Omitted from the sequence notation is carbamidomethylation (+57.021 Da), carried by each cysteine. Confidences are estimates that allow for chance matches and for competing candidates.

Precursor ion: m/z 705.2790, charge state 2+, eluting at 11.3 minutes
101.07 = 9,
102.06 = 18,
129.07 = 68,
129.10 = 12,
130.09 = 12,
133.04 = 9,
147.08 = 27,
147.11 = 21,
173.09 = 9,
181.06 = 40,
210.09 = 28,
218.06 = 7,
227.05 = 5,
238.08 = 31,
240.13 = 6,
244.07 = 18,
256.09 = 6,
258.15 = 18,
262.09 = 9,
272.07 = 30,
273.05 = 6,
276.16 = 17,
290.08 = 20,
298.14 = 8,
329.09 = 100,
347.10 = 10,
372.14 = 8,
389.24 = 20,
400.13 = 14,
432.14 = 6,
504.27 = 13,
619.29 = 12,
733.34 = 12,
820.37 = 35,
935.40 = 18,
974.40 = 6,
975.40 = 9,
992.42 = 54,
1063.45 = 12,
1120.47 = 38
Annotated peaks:
ion	m/z
y1 +K	147.11
y2 +E	276.16
y3 +L	389.24
y4 +D	504.27
y5 +D	619.29
y6 +N	733.34
y7 +S	820.37
y8 +D	935.40
y9 +G	992.42
y10 +A	1063.45
y11 +G	1120.47
b2 +EC	290.08
b3 +G	347.10
y1-H2O	129.10
y1-NH3	130.09
y2-H2O	258.15
y9-H2O	974.40
b2-H2O	272.07
b3-H2O	329.09
b4-H2O	400.13
a1	102.06
a2	262.09
internal-GA-CO	101.07
internal-GA	129.07
internal-CG	218.06
internal-DSND	432.14
Imm-C(cam)	133.04
Shortlist:
  ECGAGDSNDDLEK - 99%
Modified residues: only the fixed ones; Chemical formula: C53H84N16O27S; Monoisotopic mass: 1408.5413 Da; Cleavages seen: 11 of 12; Neutral mass: 1408.543 Da

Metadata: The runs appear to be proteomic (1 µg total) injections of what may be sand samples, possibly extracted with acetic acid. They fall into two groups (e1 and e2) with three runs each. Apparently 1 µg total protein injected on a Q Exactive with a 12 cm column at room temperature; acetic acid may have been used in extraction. The digestion used trypsin. Fragmentation = HCD.